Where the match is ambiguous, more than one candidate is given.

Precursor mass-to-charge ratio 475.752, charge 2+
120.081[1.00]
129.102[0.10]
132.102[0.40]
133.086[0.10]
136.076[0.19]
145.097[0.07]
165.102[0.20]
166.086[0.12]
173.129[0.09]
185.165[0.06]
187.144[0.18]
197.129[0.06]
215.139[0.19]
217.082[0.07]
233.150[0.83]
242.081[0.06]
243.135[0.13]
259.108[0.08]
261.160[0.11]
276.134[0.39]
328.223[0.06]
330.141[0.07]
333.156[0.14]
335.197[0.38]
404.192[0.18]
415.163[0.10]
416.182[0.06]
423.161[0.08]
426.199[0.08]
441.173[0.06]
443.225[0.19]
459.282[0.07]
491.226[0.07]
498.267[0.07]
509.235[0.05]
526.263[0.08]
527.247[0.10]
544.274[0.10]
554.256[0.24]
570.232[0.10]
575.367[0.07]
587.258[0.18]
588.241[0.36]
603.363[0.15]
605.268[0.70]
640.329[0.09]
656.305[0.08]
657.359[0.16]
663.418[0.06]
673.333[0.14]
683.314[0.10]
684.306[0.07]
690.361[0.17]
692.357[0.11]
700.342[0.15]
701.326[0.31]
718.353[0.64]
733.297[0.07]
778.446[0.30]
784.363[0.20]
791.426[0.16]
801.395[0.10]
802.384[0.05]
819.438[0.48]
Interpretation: FQGASNLTL (almost certain, 99%)
PTMs: none | Calculated monoisotopic mass: 949.4869 Da | Bonds covered: 7 of 8 | Organism: Homo sapiens | Order taken from the database: F1-Q2
Fragment assignments:
120.08 → immonium F
233.15 → y2
605.27 → b6
718.35 → b7
132.10 → y1
276.13 → b2
588.24 → b6-NH3
701.33 → b7-NH3
215.14 → y2-H2O
587.26 → b6-H2O
404.19 → b4
690.36 → a7
657.36 → y7-H2O
700.34 → b7-H2O
333.16 → b3
801.40 → b8-H2O
259.11 → b2-NH3
330.14 → int GASN
491.23 → b5
328.22 → y3-H2O

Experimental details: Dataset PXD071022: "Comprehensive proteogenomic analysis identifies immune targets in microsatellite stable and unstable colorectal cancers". The origin of the sample is Homo sapiens. Experimental condition: material: primary tumor tissue (colon); clinical group: colorectal adenocarcinoma; extract: HLA class I peptides (W6/32 immunoprecipitation). No protease was used to prepare these peptides. Acquisition was done on Orbitrap Ascend.